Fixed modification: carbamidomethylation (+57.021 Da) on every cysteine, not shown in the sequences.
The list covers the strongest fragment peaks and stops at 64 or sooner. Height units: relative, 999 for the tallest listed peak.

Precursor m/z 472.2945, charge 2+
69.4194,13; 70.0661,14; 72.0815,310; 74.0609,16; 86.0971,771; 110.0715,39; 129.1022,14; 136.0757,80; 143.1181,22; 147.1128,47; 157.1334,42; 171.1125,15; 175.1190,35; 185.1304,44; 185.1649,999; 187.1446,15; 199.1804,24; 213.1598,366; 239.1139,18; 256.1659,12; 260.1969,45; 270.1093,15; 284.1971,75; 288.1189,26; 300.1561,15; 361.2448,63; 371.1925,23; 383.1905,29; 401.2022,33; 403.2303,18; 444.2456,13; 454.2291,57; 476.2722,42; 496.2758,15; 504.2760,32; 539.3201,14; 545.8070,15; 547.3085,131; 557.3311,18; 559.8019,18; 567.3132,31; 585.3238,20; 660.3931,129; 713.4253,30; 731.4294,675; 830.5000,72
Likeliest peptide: LVALADTIK
Confidence: firm, 99%
Modified residues: none; Calculated monoisotopic mass: 942.5750 Da; Matched intensity: 89%; From protein: ATP synthase subunit beta (atpD, A0A3G8M5E6); Residues: 428-436; Measured neutral mass: 942.574 Da; Residues whose order the peaks leave open: none
Annotated peaks: [(147.1128, "y1 +K"), (260.1969, "y2 +I"), (361.2448, "y3 +T"), (476.2722, "y4 +D"), (547.3085, "y5 +A"), (660.3931, "y6 +L"), (731.4294, "y7 +A"), (830.5000, "y8 +V"), (213.1598, "b2 +LV"), (284.1971, "b3 +A"), (129.1022, "y1-H2O"), (713.4253, "y7-H2O"), (185.1649, "a2"), (143.1181, "internal-VA-CO"), (157.1334, "internal-AL-CO"), (171.1125, "internal-VA"), (185.1304, "internal-AL"), (256.1659, "internal-ALA"), (270.1093, "internal-ADT-H2O"), (288.1189, "internal-ADT"), (300.1561, "internal-LAD"), (371.1925, "internal-ALAD"), (401.2022, "internal-LADT"), (72.0815, "immonium V"), (74.0609, "immonium T"), (86.0971, "immonium L/I")]

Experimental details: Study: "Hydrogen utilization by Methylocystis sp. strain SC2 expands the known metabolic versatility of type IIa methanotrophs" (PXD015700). The sample was taken from Methylocystis hydrogenophila. Recorded for this sample: strain: SC2; material: cells. Peptides were generated by digestion with trypsin. The data come from Q Exactive.